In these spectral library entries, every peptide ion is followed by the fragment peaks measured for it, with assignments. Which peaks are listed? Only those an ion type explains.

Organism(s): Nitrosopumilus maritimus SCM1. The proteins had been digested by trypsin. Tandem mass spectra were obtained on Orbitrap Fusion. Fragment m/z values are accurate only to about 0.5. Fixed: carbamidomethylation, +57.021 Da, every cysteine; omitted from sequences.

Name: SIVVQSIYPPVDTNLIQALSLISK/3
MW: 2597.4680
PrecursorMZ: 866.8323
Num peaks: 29
173.10 23 a2
201.09 35 b2
234.15 28 y2
300.24 51 b3
329.22 12 y3-H2O
347.27 21 y3
381.21 13 b4-H2O
460.32 14 y4
509.36 21 b5-H2O
527.30 15 b5
547.46 39 y5
596.42 22 b6-H2O
660.49 27 y6
691.43 19 b13-H2O^2
709.40 22 b7-H2O
731.54 39 y7
732.48 18 y7 13C
842.50 36 y8-NH3
843.51 15 y8-NH3 13C
855.04 100 y16^2
859.56 70 y8
860.52 44 y8 13C
872.50 13 b8-H2O
873.47 14 b8-NH3
890.42 12 b8
972.69 60 y9
973.64 42 y9 13C
1611.92 20 y15
1612.97 14 y15 13C
Probability correct: 0.99